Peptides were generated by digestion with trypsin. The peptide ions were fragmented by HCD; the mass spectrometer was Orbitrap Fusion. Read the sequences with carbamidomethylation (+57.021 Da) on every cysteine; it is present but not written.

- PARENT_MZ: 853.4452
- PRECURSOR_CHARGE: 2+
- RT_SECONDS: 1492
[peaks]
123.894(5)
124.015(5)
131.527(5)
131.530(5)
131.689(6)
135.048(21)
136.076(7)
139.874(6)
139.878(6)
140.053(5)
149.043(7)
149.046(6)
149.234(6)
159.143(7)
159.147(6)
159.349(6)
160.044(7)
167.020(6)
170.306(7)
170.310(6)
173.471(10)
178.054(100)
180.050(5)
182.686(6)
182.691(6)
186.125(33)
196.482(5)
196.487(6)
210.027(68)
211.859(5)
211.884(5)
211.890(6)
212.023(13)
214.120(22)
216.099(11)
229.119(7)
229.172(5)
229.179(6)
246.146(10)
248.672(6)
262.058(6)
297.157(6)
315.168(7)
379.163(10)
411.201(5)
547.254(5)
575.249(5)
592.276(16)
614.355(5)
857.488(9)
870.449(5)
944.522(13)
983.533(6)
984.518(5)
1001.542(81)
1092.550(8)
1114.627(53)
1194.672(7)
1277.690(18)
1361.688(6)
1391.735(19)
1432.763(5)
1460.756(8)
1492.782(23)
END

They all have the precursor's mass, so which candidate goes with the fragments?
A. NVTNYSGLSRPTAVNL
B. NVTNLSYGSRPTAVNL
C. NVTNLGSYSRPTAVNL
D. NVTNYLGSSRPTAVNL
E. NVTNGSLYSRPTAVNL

The answer is NVTNYLGSSRPTAVNL, option D.

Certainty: 0.99
Ions assigned:
m/z 246.15: y2 +NL
m/z 614.36: y6
m/z 857.49: y8 +SR
m/z 944.52: y9 +S
m/z 1001.54: y10 +G
m/z 1114.63: y11 +L
m/z 1277.69: y12 +Y
m/z 1391.74: y13 +N
m/z 1492.78: y14 +T
m/z 214.12: b2 +NV
m/z 315.17: b3 +T
m/z 592.28: b5 +NY
m/z 1092.55: b10
m/z 1361.69: b13 +PTA
m/z 1460.76: b14 +V
m/z 229.12: y2-NH3
m/z 983.53: y10-H2O
m/z 984.52: y10-NH3
m/z 297.16: b3-H2O
m/z 411.20: b4-H2O
m/z 575.25: b5-NH3
m/z 186.13: a2
m/z 1432.76: a14
m/z 216.10: int. TN
m/z 379.16: int. TNY
m/z 136.08: Imm-Y